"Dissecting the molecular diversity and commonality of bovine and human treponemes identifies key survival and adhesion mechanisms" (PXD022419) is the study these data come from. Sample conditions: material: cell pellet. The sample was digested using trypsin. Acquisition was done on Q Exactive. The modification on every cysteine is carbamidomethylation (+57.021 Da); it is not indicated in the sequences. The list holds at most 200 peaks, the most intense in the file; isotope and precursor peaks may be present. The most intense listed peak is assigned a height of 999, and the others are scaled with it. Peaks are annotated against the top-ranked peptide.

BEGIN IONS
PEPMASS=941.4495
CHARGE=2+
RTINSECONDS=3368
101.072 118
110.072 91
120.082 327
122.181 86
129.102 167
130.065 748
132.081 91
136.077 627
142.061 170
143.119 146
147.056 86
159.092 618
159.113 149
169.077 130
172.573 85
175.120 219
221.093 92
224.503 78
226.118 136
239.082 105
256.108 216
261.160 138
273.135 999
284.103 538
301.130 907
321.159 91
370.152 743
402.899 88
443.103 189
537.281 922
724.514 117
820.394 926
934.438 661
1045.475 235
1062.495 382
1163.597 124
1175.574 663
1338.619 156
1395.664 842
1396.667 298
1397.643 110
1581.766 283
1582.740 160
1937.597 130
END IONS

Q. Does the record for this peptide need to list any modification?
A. No.

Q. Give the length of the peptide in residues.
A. Number of residues: 16.

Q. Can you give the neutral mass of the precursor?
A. The neutral mass is 1880.884 Da, from (m/z − 1.00728) × 2.

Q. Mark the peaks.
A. immonium Q at 101.072, immonium Y at 136.077, immonium W at 159.092, y1+ at 175.120, int. GY at 221.093, a2+ at 273.135, b2-NH3+ at 284.103, b2+ at 301.130, y2-NH3+ at 321.159, b3-H2O+ at 370.152, y4+ at 537.281, b7+ at 820.394, y8+ at 934.438, b9-NH3+ at 1045.475, b9+ at 1062.495, y10+ at 1175.574, y11+ at 1338.619, y12+ at 1395.664, y12+ 13C at 1396.667, y14+ at 1581.766

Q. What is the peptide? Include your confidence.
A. NWSVGYLQNPADQAYR
Chance of being right: 0.99
Close rivals: n/a

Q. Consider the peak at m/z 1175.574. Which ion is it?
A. The signal at m/z 1175.574 corresponds to y10+, namely the last 10 residues (LQNPADQAYR), charge 1+.